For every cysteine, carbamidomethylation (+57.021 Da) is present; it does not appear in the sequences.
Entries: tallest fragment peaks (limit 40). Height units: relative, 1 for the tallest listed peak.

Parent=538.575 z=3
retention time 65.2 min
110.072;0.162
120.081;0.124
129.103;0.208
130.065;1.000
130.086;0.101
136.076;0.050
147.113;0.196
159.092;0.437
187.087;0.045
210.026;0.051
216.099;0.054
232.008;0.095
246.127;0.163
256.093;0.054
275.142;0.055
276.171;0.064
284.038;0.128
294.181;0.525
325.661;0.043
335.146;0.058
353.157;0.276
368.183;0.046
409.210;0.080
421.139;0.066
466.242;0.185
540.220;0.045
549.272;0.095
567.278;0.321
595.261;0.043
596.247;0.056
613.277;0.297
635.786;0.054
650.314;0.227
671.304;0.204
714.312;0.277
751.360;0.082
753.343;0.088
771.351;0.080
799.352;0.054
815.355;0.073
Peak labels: [(147.113, "y_1"), (294.181, "y_2"), (409.210, "y_3"), (567.278, "y_5"), (714.312, "y_6"), (815.355, "y_7"), (216.099, "b_2"), (353.157, "b_3"), (466.242, "b_4"), (613.277, "b_5"), (799.352, "b_6"), (129.103, "y_1-H2O"), (130.086, "y_1-NH3"), (276.171, "y_2-H2O"), (549.272, "y_5-H2O"), (650.314, "y_6-CH4SO"), (751.360, "y_7-CH4SO"), (335.146, "b_3-H2O"), (595.261, "b_5-H2O"), (596.247, "b_5-NH3"), (421.139, "internal M[+15.9949]GTD"), (110.072, "imm(H)"), (120.081, "imm(F)"), (159.092, "imm(W)")]
Best hit: TNHIM[+15.9949]WTM[+15.9949]GTDFK, confident, 99%
Theoretical neutral mass: 1612.7014 Da
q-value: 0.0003
Measured neutral mass: 1612.703 Da
Order not shown by the fragments: T1-N2, G9-T10

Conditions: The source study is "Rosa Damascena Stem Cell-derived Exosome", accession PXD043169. Sampled organism(s): Rosa x damascena. Sample details: material: stem cell-derived exosome; extract: SDS-PAGE in-gel tryptic digest. Enzymatic digestion was performed using trypsin. Spectrometer: Q Exactive.